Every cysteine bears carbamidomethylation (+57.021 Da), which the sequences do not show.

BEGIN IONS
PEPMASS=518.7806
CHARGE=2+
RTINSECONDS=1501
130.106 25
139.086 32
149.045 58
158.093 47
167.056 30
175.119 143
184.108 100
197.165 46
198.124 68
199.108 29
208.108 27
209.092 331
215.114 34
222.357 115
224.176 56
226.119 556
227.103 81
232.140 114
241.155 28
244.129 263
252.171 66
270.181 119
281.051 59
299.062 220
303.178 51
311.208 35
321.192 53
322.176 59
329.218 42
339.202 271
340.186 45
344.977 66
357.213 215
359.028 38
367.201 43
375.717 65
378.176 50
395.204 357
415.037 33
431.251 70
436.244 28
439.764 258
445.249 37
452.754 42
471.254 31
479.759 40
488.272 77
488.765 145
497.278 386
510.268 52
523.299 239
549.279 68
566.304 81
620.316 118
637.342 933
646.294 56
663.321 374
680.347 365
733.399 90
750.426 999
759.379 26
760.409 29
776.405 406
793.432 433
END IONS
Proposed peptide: DKLNK(+43.01)YGR
Certainty: good
Calculated mass: 1035.5461 Da | Error: +0.5 ppm | Bonds covered: 6 of 7 | Precursor neutral mass: 1035.547 Da
Fragment assignments: y1-17 = 158.093, y1 = 175.119, y2-17 = 215.114, b2-18 = 226.119, b2-17 = 227.103, y2 = 232.140, b2 = 244.129, a3 = 329.218, b3-18 = 339.202, b3-17 = 340.186, b3 = 357.213, y3-17 = 378.176, y3 = 395.204, y7-17^2+ = 452.754, b4 = 471.254, parent-17^2+ = 510.268, y4-17 = 549.279, y4 = 566.304, y5-17 = 663.321, y5 = 680.347, y6-17 = 776.405, y6 = 793.432

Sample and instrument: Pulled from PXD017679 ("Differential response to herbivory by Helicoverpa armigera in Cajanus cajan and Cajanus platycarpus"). The analysed material came from Cajanus cajan. Conditions of this sample: material: leaf. Proteins were subjected to digestion with trypsin. Spectra were acquired on Q Exactive HF.